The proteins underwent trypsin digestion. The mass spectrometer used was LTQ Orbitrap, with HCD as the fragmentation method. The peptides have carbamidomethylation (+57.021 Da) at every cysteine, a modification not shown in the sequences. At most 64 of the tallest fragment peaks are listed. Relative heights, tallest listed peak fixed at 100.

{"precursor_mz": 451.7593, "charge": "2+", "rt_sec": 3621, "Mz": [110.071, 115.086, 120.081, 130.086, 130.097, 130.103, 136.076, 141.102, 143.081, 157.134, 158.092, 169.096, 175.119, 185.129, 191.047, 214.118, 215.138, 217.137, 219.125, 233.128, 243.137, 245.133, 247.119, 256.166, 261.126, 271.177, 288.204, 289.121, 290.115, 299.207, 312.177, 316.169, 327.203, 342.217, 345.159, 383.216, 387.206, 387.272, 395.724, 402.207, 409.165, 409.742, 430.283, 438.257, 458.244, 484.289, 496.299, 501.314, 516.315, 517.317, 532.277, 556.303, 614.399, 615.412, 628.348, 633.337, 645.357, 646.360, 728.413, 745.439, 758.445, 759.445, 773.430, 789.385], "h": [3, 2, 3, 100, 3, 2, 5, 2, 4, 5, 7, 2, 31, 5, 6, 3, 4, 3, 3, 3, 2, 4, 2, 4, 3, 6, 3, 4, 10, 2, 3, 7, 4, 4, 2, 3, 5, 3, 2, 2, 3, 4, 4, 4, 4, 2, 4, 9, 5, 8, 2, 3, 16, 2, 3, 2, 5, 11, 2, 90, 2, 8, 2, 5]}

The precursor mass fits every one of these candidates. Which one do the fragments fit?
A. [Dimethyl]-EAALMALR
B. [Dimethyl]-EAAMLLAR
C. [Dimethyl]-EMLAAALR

C

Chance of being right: 90%
Fragment assignments:
ion	m/z
y1+	175.119
y2+	288.204
y5+	501.314
y6+	614.399
y7+	745.439
b2+	289.121
b3+	402.207
y1-NH3+	158.092
y2-NH3+	271.177
y3-NH3+	342.217
y5-NH3+	484.289
a1+	130.086
a2+	261.126
AA-CO internal	115.086
AA internal	143.081
LA-CO internal	157.134
LA internal	185.129
AAA internal	214.118
ML-CO internal	217.137
ML internal	245.133
LAA internal	256.166
MLA internal	316.169
LAAA internal	327.203
MLAA internal	387.206